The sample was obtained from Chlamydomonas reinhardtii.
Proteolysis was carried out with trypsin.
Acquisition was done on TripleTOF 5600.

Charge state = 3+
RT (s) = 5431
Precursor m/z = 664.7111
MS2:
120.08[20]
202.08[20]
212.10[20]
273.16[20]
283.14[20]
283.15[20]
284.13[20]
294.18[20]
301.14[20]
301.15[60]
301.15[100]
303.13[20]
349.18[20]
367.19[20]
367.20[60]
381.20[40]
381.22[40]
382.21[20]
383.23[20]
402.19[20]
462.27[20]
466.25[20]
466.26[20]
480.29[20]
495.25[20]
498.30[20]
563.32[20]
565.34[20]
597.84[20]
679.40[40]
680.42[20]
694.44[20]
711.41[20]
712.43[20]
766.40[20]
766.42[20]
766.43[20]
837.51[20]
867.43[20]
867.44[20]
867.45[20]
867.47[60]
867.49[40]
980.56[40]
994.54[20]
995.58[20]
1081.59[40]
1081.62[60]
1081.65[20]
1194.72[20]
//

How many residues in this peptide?
19 residues.

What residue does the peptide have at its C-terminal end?
K, lysine.

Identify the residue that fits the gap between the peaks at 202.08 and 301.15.
Taking the difference yields 99.07, in agreement with valine (V), residue mass 99.07.

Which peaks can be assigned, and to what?
y3 (367.20), y4 (466.26), y5 (565.34), y7 (766.40), y8 (867.45), y9 (980.56), y10 (1081.59), y11^2 (597.84), b2 (202.08), b3 (301.15), b3-H2O (283.14), b3-NH3 (284.13), b10-H2O (994.54), TSN internal (303.13)

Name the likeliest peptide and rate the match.
NSVPTLSVLTITSNVVYGK (very strong)

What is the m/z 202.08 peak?
The peak at m/z 202.08 is the ion b2, which here means the first 2 residues (NS), charge 1+.